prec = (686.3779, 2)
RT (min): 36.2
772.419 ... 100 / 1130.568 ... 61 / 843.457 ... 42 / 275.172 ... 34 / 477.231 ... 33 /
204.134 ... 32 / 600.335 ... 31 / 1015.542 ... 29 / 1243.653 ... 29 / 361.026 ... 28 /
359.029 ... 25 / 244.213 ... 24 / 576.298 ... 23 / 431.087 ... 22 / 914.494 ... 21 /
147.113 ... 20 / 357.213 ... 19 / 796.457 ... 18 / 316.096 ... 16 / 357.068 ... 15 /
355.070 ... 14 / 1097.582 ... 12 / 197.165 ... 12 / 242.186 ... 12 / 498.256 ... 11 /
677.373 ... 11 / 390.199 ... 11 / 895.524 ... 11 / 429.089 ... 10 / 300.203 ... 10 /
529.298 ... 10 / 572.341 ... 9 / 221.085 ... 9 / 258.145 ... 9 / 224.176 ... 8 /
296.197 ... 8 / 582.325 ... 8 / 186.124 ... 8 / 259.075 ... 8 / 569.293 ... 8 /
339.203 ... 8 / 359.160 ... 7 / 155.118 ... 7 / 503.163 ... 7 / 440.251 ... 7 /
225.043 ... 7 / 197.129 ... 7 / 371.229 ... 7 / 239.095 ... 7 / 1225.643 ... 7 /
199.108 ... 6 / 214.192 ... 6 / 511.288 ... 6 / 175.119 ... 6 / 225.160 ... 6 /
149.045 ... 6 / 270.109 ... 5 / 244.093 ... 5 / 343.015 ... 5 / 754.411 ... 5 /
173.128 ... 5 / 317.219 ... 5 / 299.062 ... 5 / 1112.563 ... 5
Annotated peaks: {"y_1+": 147.113, "y_2-H2O+": 186.124, "int PV": 197.129, "y_2+": 204.134, "a_2+": 214.192, "b_2-H2O+": 224.176, "b_2-NH3+": 225.160, "b_2+": 242.186, "int DAG": 244.093, "y_3-NH3+": 258.145, "y_3+": 275.172, "int PVV": 296.197, "b_3-H2O+": 339.203, "b_3+": 357.213, "y_4+": 390.199, "b_4-H2O+": 440.251, "y_5+": 477.231, "int PVVSD": 498.256, "b_5-H2O+": 511.288, "b_5+": 529.298, "int PVVSDA": 569.293, "a_6+": 572.341, "y_6+": 576.298, "b_6-H2O+": 582.325, "b_6+": 600.335, "precursor-H2O++": 677.373, "y_8-H2O+": 754.411, "y_8+": 772.419, "b_8+": 796.457, "y_9+": 843.457, "b_9+": 895.524, "y_10+": 914.494, "y_11+": 1015.542, "b_11+": 1097.582, "y_12-H2O+": 1112.563, "y_12+": 1130.568, "b_13+": 1225.643, "y_13+": 1243.653}
Peptide matches:
#1 KLDTAAPVVSDAGK, probability 99%
Formula: C59H102N16O21
Calculated monoisotopic mass: 1370.7405 Da
Error: +0.5 ppm
Share of listed intensity explained: 71%
Organism: Entamoeba histolytica
Neutral mass: 1370.741 Da

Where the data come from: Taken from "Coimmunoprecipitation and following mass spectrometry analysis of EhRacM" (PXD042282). The sample was taken from Entamoeba histolytica HM-1:IMSS. Conditions of this sample: strain: HM-1:IMSS; material: trophozoites; genotype: HA-EhRacM overexpression; treatment: DSP crosslinking; medium: BIS medium; extract: anti-HA co-immunoprecipitation eluate. The peptides come from proteins digested with trypsin. The data come from Orbitrap Fusion Lumos.